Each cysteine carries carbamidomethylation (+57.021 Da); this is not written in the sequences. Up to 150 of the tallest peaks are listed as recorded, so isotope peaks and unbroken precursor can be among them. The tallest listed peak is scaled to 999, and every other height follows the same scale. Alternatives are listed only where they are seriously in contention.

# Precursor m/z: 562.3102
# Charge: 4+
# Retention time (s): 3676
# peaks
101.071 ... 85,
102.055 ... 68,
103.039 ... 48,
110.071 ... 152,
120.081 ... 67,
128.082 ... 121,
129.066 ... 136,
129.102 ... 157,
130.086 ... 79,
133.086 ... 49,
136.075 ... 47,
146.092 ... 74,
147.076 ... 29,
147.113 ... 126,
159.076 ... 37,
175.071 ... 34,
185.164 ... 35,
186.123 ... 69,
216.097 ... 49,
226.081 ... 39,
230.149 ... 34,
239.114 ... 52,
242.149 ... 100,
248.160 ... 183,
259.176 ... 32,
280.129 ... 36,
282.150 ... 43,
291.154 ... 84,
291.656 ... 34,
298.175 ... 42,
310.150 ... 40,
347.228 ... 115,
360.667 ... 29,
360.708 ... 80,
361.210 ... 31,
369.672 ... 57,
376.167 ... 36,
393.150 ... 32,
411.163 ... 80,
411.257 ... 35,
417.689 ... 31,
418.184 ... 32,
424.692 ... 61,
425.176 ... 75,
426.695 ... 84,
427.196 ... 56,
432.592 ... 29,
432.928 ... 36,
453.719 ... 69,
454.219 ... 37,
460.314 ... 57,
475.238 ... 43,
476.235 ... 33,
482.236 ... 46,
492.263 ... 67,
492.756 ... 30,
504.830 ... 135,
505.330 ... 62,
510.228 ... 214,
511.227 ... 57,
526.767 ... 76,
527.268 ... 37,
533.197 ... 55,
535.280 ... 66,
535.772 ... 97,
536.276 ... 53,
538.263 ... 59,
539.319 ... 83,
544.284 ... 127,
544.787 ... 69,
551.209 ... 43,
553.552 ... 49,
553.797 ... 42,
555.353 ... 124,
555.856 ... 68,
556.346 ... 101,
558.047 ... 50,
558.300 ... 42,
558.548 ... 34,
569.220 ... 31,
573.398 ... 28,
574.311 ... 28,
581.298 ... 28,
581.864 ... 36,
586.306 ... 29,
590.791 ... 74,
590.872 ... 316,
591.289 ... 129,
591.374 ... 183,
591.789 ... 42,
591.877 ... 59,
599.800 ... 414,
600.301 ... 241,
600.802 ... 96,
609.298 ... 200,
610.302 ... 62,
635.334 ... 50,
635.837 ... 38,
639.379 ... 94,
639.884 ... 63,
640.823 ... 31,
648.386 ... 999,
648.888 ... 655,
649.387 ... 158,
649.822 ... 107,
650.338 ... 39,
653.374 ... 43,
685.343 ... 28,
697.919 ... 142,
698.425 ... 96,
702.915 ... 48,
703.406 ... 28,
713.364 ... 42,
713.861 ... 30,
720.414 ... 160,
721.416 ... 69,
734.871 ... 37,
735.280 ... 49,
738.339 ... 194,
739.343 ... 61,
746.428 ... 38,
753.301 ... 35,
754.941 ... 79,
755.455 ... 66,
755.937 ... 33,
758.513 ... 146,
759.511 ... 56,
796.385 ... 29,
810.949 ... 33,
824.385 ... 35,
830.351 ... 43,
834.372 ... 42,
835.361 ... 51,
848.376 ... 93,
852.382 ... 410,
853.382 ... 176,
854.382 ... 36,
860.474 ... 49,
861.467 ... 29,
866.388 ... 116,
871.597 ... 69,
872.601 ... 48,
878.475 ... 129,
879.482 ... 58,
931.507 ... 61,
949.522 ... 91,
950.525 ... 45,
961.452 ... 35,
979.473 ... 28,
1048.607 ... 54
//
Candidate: DGTHVVENVDATHIGKLIVTK [99%]
Modifications: none; Molecular formula: C98H164N28O32; Theoretical neutral mass: 2245.2066 Da; Precursor mass error: +2.2 ppm; Intensity explained: 57%; Cleavages seen: 16 of 20; Source protein: Coagulation factor XIII A chain (F13A1, P00488); Protein positions: 448-468; Organism: Homo sapiens
Peaks accounted for:
  102.055 E immonium
  110.071 H immonium
  129.102 y1-H2O+
  130.086 y1-NH3+
  147.113 y1+
  159.076 int. GT
  186.123 int. GK
  230.149 y2-H2O+
  239.114 int. TH
  248.160 y2+
  310.150 int. ATH
  347.228 y3+
  360.667 b7-H2O++
  369.672 b7++
  393.150 b4-H2O+
  411.163 b4+
  417.689 b8-H2O++
  418.184 b8-NH3++
  425.176 int. DATH
  426.695 b8++
  427.196 b8++ iso1
  432.592 y12+++
  432.928 y12+++ iso1
  460.314 y4+
  482.236 a5+
  504.830 y9++
  505.330 y9++ iso1
  510.228 b5+
  511.227 b5+ iso1
  555.353 y10++
  555.856 y10++ iso1
  558.047 p-NH3++++
  558.300 p-NH3++++ iso1
  558.548 p-NH3++++ iso2
  573.398 y5+
  581.864 y11-H2O++
  590.872 y11++
  591.289 b6-H2O+
  591.374 y11++ iso1
  591.877 y11++ iso2
  609.298 b6+
  610.302 b6+ iso1
  639.379 y12-H2O++
  639.884 y12-H2O++ iso1
  648.386 y12++
  648.888 y12++ iso1
  649.387 y12++ iso2
  697.919 y13++
  698.425 y13++ iso1
  738.339 b7+
  739.343 b7+ iso1
  746.428 y14-NH3++
  754.941 y14++
  758.513 y7+
  759.511 y7+ iso1
  810.949 y15-NH3++
  824.385 a8+
  834.372 b8-H2O+
  835.361 b8-NH3+
  852.382 b8+
  853.382 b8+ iso1
  854.382 b8+ iso2
  871.597 y8+
  872.601 y8+ iso1

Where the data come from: The biological material was derived from Homo sapiens. The study asks which proteins released by acute myeloid leukemia blasts, either as soluble secreted factors or in extracellular vesicles such as exosomes, might mediate apoptosis resistance as measured by the Anti-Apoptotic Index. This part holds 10 runs in two series (A and B, five each). Sample details: clinical group: acute myeloid leukemia; method: Q Exactive LC-MS/MS. Protease used: trypsin. Acquired with HCD fragmentation.